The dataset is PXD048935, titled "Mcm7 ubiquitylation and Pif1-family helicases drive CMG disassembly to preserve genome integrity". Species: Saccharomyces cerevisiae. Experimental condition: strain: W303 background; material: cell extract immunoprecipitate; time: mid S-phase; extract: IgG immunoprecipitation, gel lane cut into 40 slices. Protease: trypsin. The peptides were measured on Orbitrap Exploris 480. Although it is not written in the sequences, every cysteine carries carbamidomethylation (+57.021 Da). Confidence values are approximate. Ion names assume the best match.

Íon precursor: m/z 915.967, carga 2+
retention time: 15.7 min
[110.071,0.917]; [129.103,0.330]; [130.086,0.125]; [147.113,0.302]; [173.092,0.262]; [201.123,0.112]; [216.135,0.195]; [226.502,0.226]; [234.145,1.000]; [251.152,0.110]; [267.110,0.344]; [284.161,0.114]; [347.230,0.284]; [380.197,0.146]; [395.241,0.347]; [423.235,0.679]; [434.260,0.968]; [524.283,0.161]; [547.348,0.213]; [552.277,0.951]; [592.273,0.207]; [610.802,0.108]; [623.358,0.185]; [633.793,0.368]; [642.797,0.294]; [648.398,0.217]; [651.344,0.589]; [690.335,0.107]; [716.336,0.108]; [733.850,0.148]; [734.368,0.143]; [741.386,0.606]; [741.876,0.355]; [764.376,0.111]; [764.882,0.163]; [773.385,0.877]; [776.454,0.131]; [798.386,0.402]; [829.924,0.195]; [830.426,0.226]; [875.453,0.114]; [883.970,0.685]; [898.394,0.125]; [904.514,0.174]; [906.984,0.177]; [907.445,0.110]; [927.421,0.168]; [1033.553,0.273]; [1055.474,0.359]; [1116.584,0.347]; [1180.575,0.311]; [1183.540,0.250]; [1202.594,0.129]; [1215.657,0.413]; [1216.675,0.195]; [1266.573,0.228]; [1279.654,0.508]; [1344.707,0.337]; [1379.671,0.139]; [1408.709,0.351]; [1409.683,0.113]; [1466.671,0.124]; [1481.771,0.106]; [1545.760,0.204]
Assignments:
147.113: y_1
234.145: y_2
347.230: y_3
434.260: y_4
547.348: y_5
648.398: y_6
776.454: y_7
904.514: y_8
1033.553: y_9
1180.575: y_10
1279.654: y_11
1408.709: y_12
1545.760: y_13
773.385: y_13²⁺
829.924: y_14²⁺
173.092: b_2
423.235: b_4
552.277: b_5
651.344: b_6
798.386: b_7
927.421: b_8
1055.474: b_9
1183.540: b_10
592.273: b_10²⁺
642.797: b_11²⁺
129.103: y_1-H2O
130.086: y_1-NH3
216.135: y_2-H2O
1116.584: y_10-CH4SO
1215.657: y_11-CH4SO
1344.707: y_12-CH4SO
741.386: y_13-CH4SO²⁺
764.376: y_13-H2O²⁺
764.882: y_13-NH3²⁺
1266.573: b_11-H2O
633.793: b_11-H2O²⁺
1379.671: b_12-H2O
690.335: b_12-H2O²⁺
1466.671: b_13-H2O
733.850: b_13-H2O²⁺
395.241: a_4
524.283: a_5
883.970: parent-CH4SO²⁺
907.445: parent-NH3²⁺
201.123: int(IS)
251.152: int(IH)
267.110: int(HE)
110.071: H immonium
830.426: y_14²⁺+i
First choice: TAIHEVM(+15.99)EQQTISISK, 0.99
Theoretical neutral mass: 1829.9193 Da; Organism: Saccharomyces cerevisiae